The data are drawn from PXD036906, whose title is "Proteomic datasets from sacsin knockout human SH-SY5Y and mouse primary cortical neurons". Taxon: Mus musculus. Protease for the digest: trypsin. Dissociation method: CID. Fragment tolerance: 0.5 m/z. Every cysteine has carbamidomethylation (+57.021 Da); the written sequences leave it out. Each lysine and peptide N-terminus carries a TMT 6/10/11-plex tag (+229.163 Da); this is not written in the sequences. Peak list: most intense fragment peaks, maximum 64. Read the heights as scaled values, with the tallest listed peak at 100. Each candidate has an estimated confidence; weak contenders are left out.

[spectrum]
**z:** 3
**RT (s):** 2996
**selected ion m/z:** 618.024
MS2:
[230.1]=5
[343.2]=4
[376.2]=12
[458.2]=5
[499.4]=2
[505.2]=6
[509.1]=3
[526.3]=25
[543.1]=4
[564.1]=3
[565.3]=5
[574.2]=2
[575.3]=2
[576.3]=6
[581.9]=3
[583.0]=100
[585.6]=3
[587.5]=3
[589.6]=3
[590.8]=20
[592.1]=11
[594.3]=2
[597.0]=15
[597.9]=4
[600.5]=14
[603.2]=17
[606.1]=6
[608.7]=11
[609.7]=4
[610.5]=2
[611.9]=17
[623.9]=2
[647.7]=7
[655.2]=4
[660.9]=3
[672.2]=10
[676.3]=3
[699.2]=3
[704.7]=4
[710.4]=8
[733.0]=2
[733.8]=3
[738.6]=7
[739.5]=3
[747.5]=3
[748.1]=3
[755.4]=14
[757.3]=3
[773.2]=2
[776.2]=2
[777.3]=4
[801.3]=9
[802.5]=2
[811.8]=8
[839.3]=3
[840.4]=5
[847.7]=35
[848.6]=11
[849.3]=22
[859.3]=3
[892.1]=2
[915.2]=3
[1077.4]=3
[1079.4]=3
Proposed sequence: LTVEENYRLEK (0.99)
Modifications: only the fixed ones; Theoretical neutral mass: 1851.0508 Da; Matched intensity: 27%; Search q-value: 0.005; Neutral mass: 1851.050 Da; Order taken from the database: T2-V3, Y7-L9
Interpreted peaks:
343.2 → b1
376.2 → y1
458.2 → b6++
505.2 → y2
526.3 → y6++
543.1 → b3
590.8 → y7++
608.7 → b8-H2O++
611.9 → p-H2O+++
672.2 → b4
755.4 → y10++
801.3 → b5
802.5 → b5 M+1